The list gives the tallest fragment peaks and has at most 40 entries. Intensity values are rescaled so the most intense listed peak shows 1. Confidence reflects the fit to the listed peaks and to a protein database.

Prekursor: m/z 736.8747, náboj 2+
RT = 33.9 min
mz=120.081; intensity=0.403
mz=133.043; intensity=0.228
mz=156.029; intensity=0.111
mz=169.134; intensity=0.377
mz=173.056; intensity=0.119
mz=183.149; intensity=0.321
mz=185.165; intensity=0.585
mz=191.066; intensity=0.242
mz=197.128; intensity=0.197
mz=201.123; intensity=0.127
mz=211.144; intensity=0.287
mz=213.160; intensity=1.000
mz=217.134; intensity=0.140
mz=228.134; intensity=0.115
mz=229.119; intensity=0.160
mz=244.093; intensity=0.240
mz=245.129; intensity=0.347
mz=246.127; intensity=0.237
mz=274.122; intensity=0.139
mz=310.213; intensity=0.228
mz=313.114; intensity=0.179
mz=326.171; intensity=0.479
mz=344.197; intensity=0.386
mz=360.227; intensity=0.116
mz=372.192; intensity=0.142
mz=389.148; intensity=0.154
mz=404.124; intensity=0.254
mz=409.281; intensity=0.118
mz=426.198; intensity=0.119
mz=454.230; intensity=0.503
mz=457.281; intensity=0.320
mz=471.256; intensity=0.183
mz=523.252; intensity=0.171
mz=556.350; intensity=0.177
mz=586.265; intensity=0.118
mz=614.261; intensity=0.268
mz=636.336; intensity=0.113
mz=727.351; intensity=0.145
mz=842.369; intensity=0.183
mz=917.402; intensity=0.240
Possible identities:
1) IVFPVPIDQC(cam)IDG: likely, 80%
Neutral mass: 1471.735 Da
Peak identities: 191.066 = y2, 917.402 = y8, 213.160 = b2, 360.227 = b3, 457.281 = b4, 556.350 = b5, 173.056 = y2-18, 185.165 = a2, 310.213 = int(VPI), 326.171 = int(PID), 344.197 = int(VFP), 389.148 = int(C(cam)ID), 404.124 = int(DQC(cam)), 454.230 = int(PIDQ), 614.261 = int(PIDQC(cam)), 120.081 = immonium F, 133.043 = immonium C(cam)

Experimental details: The biological source of the sample is Homo sapiens. The sample: material: sputum. Enzyme: trypsin. For these measurements the instrument was Q Exactive HF.